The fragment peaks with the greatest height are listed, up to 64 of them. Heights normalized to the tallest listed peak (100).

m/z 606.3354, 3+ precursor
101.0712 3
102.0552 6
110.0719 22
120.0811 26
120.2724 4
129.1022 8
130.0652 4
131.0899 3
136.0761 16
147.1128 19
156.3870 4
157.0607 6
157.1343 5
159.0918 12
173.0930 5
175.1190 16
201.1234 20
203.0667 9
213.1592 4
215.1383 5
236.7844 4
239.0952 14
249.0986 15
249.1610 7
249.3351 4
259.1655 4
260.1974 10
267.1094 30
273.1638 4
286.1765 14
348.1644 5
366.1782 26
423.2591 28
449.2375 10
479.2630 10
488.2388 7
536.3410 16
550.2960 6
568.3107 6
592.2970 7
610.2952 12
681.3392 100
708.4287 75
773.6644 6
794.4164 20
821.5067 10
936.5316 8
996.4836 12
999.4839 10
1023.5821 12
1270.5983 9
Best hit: EHVLMALSDITAIYIK
P(correct): 99%
Modifications: none
Elemental formula: C83H137N19O24S
Monoisotopic mass: 1815.9805 Da
Cleavages seen: 13 of 15
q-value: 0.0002
Taxon: Drosophila melanogaster
Peaks accounted for: 102.0552 = a1 | 110.0719 = H immonium | 129.1022 = y1-H2O | 136.0761 = Y immonium | 147.1128 = y1 | 173.0930 = TA internal | 201.1234 = LS internal | 203.0667 = SD internal | 213.1592 = VL internal | 215.1383 = IT internal | 249.0986 = b2-H2O | 260.1974 = y2 | 267.1094 = b2 | 286.1765 = ITA internal | 348.1644 = b3-H2O | 366.1782 = b3 | 423.2591 = y3 | 449.2375 = TAIY internal | 479.2630 = b4 | 536.3410 = y4 | 592.2970 = b5-H2O | 610.2952 = b5 | 681.3392 = b6 | 708.4287 = y6 | 794.4164 = b7 | 821.5067 = y7 | 936.5316 = y8 | 996.4836 = b9 | 1023.5821 = y9

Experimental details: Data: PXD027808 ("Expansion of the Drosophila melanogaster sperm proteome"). The sample comes from Drosophila melanogaster. Enzymatic digestion was performed using trypsin. The experiment used Q Exactive as its mass spectrometer.